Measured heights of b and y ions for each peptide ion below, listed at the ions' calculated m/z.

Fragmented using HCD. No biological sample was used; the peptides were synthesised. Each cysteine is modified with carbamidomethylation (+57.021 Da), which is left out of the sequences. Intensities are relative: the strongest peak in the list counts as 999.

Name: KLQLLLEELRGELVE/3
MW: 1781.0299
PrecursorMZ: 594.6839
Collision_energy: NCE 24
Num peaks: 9
148.060 649 y_1
247.129 120 y_2
483.329 10 b_4
596.413 30 b_5
618.887 30 b_10^2
709.497 20 b_6
711.919 240 b_12^2
768.461 999 b_13^2
817.996 979 b_14^2

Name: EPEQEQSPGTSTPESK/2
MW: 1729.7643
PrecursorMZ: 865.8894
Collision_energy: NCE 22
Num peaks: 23
147.113 30 y_1
234.145 90 y_2
460.240 719 y_4
484.204 30 b_4
561.288 150 y_5
613.246 40 b_5
648.320 170 y_6
688.320 100 y_13^2
741.305 70 b_6
749.368 50 y_7
752.842 90 y_14^2
801.368 40 y_15^2
806.389 40 y_8
828.337 120 b_7
903.442 999 y_9
990.474 480 y_10
1083.459 20 b_10
1118.532 190 y_11
1170.491 20 b_11
1247.575 120 y_12
1271.539 70 b_12
1375.634 30 y_13
1497.634 20 b_14

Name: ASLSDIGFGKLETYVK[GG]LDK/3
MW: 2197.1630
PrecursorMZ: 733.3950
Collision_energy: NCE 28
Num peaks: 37
147.113 80 y_1
159.076 130 b_2
262.140 50 y_2
272.160 30 b_3
359.193 80 b_4
375.224 70 y_3
440.250 20 y_6^2
474.219 110 b_5
490.774 30 y_7^2
587.304 50 b_6
611.838 10 y_9^2
617.362 160 y_4
644.325 20 b_7
660.346 20 b_13^2
675.885 50 y_10^2
704.396 140 y_11^2
716.430 120 y_5
777.930 150 y_12^2
791.412 30 b_15^2
806.441 809 y_13^2
862.983 360 y_14^2
879.493 100 y_6
912.481 30 b_16^2
920.496 410 y_15^2
964.012 999 y_16^2
969.023 30 b_17^2
976.510 20 b_10
980.541 160 y_7
1020.554 230 y_17^2
1064.070 80 y_18^2
1089.594 20 b_11
1109.584 130 y_8
1218.636 30 b_12
1222.668 100 y_9
1319.684 20 b_13
1350.763 20 y_10
1407.784 20 y_11

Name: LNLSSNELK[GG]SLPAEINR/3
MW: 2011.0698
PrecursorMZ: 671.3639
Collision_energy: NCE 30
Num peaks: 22
175.119 30 y_1
228.134 250 b_2
289.162 20 y_2
341.218 50 b_3
350.193 150 y_6^2
402.246 40 y_3
428.250 20 b_4
531.289 50 y_4
571.320 20 y_9^2
602.326 80 y_5
699.378 999 y_6
749.405 20 y_12^2
758.368 30 b_7
812.462 60 y_7
836.437 40 y_14^2
871.452 40 b_8
892.979 40 y_15^2
899.495 180 y_8
950.000 20 y_16^2
1141.632 50 y_9
1200.622 20 b_10
1254.716 20 y_10

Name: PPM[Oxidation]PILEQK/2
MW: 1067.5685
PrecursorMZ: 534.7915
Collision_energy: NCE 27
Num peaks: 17
147.113 250 y_1
195.113 50 b_2
275.171 400 y_2
342.148 170 b_3
364.221 30 y_6^2
404.214 40 y_3
437.739 190 y_7^2
486.265 999 y_8^2
517.298 70 y_4
552.285 130 b_5
630.382 20 y_5
665.369 250 b_6
727.435 410 y_6
794.412 689 b_7
874.470 80 y_7
922.470 220 b_8
971.523 120 y_8

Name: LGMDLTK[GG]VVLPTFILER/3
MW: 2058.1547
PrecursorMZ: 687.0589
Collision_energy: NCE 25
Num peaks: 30
171.113 30 b_2
175.119 20 y_1
302.153 10 b_3
304.162 10 y_2
417.180 50 b_4
417.246 40 y_3
437.229 10 b_7^2
438.253 559 y_7^2
486.763 60 b_8^2
494.795 140 y_8^2
530.264 50 b_5
530.330 40 y_4
536.297 100 b_9^2
592.839 70 b_10^2
631.312 70 b_6
677.398 90 y_5
714.932 20 y_11^2
765.456 50 y_12^2
778.446 80 y_6
821.998 10 y_13^2
873.450 60 b_7
875.499 999 y_7
879.512 20 y_14^2
945.032 10 y_15^2
972.518 140 b_8
973.543 100 y_16^2
988.583 190 y_8
1071.587 210 b_9
1087.651 60 y_9
1184.671 150 b_10

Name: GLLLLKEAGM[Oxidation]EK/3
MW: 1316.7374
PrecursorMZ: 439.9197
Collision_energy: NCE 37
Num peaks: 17
147.113 287 y_1
171.113 666 b_2
212.099 69 y_3^2
276.155 195 y_2
284.197 218 b_3
397.281 23 b_4
404.697 494 y_7^2
423.191 92 y_3
461.239 207 y_8^2
480.212 368 y_4
517.781 115 y_9^2
551.249 643 y_5
574.323 80 y_10^2
680.292 999 y_6
808.387 574 y_7
921.471 230 y_8
1034.555 23 y_9

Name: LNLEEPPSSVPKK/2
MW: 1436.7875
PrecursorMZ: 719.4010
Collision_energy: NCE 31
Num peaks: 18
147.113 10 y_1
228.134 549 b_2
275.208 10 y_2
341.218 140 b_3
372.261 300 y_3
420.253 110 y_8^2
470.261 60 b_4
471.329 30 y_4
558.361 10 y_5
599.304 50 b_5
605.838 50 y_11^2
662.859 20 y_12^2
742.446 100 y_7
839.499 999 y_8
968.541 230 y_9
1066.542 20 b_10
1097.584 200 y_10
1210.668 130 y_11

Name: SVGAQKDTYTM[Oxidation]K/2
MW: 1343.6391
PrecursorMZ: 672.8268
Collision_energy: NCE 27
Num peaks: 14
147.113 83 y_1
187.108 166 b_2
244.129 166 b_3
294.148 166 y_2
315.166 83 b_4
395.196 166 y_3
551.266 83 y_9^2
579.777 999 y_10^2
659.307 166 y_5
686.347 166 b_7
774.334 166 y_6
902.429 166 y_7
1030.487 83 y_8
1158.546 166 y_10

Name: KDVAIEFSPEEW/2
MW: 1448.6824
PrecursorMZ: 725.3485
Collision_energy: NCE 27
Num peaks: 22
205.097 789 y_1
244.129 100 b_2
334.140 210 y_2
343.198 120 b_3
414.235 160 b_4
445.735 10 b_8^2
463.182 30 y_3
494.261 10 b_9^2
527.319 939 b_5
558.782 30 b_10^2
560.235 999 y_4
623.304 30 b_11^2
647.267 400 y_5
656.361 250 b_6
794.336 60 y_6
803.430 430 b_7
890.462 819 b_8
923.378 150 y_7
987.515 40 b_9
1036.462 20 y_8
1116.557 529 b_10
1245.600 659 b_11

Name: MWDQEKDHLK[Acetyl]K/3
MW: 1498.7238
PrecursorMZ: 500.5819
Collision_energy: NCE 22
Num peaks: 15
147.113 20 y_1
284.184 20 y_4^2
317.218 20 y_2
318.127 140 b_2
405.745 20 y_6^2
430.302 20 y_3
433.154 20 b_3
470.267 20 y_7^2
534.296 70 y_8^2
535.722 20 b_8^2
567.361 20 y_4
591.809 879 y_9^2
677.316 30 b_10^2
682.388 20 y_5
684.849 999 y_10^2